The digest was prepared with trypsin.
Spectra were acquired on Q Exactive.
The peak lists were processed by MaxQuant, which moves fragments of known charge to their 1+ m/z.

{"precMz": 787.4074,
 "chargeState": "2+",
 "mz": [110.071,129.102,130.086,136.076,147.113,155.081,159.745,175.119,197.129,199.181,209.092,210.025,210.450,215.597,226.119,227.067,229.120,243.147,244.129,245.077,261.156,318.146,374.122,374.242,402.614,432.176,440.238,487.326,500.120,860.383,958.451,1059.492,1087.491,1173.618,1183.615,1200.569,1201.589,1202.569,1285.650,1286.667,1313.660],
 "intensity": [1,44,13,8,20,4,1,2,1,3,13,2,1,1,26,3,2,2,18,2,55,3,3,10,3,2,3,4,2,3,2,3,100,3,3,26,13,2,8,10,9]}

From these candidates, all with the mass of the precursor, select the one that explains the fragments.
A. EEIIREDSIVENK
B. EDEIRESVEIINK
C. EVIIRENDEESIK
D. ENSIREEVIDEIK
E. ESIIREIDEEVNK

B: EDEIRESVEIINK. Count of matched b and y ions: 3 for A, 10 for B, 2 for C, 1 for D and 3 for E.

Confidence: high, 99%
Fragment assignments:
m/z 129.102: y1-H2O
m/z 130.086: y1-NH3
m/z 147.113: y1
m/z 227.067: b2-H2O
m/z 229.120: int. VE
m/z 243.147: y2-H2O
m/z 244.129: y2-NH3
m/z 245.077: b2
m/z 261.156: y2
m/z 374.122: b3
m/z 374.242: y3
m/z 487.326: y4
m/z 958.451: b8
m/z 1059.492: a9
m/z 1087.491: b9
m/z 1200.569: b10
m/z 1313.660: b11